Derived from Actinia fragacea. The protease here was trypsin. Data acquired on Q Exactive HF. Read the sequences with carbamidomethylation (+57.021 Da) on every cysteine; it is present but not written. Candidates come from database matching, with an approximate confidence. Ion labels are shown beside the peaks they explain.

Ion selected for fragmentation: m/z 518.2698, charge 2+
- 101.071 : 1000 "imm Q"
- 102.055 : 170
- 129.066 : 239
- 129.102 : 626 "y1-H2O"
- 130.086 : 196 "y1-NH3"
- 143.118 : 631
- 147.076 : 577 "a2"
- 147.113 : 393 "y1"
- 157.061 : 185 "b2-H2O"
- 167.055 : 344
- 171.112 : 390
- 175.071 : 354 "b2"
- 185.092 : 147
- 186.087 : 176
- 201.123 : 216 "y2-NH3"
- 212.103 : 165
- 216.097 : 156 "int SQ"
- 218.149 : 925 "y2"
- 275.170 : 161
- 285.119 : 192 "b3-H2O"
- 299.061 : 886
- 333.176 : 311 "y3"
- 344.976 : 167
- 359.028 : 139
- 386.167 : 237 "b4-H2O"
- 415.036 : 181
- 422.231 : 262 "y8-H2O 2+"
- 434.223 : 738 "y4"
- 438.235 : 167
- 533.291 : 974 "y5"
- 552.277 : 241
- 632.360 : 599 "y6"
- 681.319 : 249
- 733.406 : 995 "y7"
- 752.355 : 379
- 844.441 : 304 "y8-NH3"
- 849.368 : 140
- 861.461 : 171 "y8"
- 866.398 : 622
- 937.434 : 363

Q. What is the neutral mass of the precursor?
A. Neutral mass = 2 × (m/z − 1.00728) = 1034.525 Da.

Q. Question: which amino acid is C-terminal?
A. K = lysine.

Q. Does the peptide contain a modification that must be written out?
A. None.

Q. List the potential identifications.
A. SSQTVVTDAK
Match confidence: confident
Looks chimeric with: VANAENYGAK, 2+, precursor 518.76. Ions: 171.112 b2; 275.170 y3; 438.235 y4; 552.277 y5; 681.319 y6; 752.355 y7; 866.398 y8; 937.434 y9